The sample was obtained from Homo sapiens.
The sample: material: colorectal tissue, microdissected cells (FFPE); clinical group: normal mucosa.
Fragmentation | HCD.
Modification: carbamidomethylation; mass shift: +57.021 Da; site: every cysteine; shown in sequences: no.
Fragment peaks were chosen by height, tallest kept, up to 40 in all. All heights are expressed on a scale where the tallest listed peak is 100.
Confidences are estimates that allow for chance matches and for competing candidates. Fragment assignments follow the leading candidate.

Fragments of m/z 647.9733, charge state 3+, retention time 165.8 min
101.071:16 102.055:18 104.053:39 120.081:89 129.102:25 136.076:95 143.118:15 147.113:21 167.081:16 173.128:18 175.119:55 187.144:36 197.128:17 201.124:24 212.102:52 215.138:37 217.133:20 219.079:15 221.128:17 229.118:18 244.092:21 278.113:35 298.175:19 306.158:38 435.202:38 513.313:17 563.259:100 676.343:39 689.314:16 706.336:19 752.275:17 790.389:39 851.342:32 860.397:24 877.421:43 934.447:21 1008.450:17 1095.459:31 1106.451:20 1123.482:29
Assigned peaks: 175.119 -> y1 +R, 306.158 -> y2 +M, 435.202 -> y3 +E, 563.259 -> y4 +Q, 676.343 -> y5 +I, 790.389 -> y6 +N, 877.421 -> y7 +S, 1008.450 -> y8 +M, 1123.482 -> y9 +D, 215.138 -> b2 +LT, 706.336 -> b6, 934.447 -> b8 +ID, 860.397 -> y7-NH3, 1106.451 -> y9-NH3, 197.128 -> b2-H2O, 298.175 -> b3-H2O, 689.314 -> b6-NH3, 187.144 -> a2, 201.124 -> internal ID-CO, 219.079 -> internal MS, 229.118 -> internal ID, 244.092 -> internal NE, 101.071 -> Imm-Q, 102.055 -> Imm-E, 104.053 -> Imm-M, 120.081 -> Imm-F
Rank 1: LTTFNEIDMSNIQEMR
ID confidence: very strong
Mods: none
Chemical formula: C81H132N22O29S2
Theoretical neutral mass: 1940.8972 Da
Error: +0.4 ppm
Bonds covered: 11 of 15
Source protein: Dihydrolipoyllysine-residue succinyltransferase component of 2-oxoglutarate dehydrogenase complex, mitochondrial (DLST, P36957)
Position in protein: 248-263
Taxon: Homo sapiens
Measured neutral mass: 1940.898 Da
Stretches of unproven order: L1-T2, T3-E6